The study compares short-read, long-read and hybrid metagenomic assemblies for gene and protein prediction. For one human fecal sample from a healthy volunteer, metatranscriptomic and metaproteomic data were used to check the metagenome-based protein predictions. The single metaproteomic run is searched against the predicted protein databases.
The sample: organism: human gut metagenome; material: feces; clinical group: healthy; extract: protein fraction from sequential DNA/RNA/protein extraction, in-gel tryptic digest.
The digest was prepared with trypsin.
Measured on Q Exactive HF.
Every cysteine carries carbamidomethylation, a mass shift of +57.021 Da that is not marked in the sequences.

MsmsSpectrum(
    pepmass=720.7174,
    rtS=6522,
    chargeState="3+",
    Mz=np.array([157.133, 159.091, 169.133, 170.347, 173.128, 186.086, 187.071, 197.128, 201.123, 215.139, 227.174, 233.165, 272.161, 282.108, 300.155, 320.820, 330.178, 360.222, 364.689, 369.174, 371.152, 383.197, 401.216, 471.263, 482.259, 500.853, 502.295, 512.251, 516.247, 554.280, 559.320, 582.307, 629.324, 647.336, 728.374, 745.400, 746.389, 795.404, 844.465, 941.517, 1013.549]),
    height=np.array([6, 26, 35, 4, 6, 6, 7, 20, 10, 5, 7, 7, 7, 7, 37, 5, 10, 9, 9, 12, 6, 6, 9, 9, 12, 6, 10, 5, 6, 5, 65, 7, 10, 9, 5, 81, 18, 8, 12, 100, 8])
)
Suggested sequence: ADLFSILADTTAPVWGAANVK, probable
Elemental formula: C99H154N24O30 | Calculated monoisotopic mass: 2159.1263 Da | Precursor error: +1.9 ppm | Bond coverage: 9 of 20 | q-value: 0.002 | Precursor neutral mass: 2159.130 Da
Peak labels: 159.09: immonium W, 169.13: internal PV-CO, 173.13: internal SI-CO, 186.09: internal AN, 187.07: b2, 197.13: internal PV, 201.12: internal SI, 227.17: internal IL, 272.16: a3, 300.16: b3, 360.22: y3, 364.69: y7-NH3++, 471.26: y9++, 502.30: y5, 516.25: b5-H2O, 559.32: y6, 629.32: b6-H2O, 647.34: b6, 728.37: y7-NH3, 745.40: y7, 844.47: y8, 941.52: y9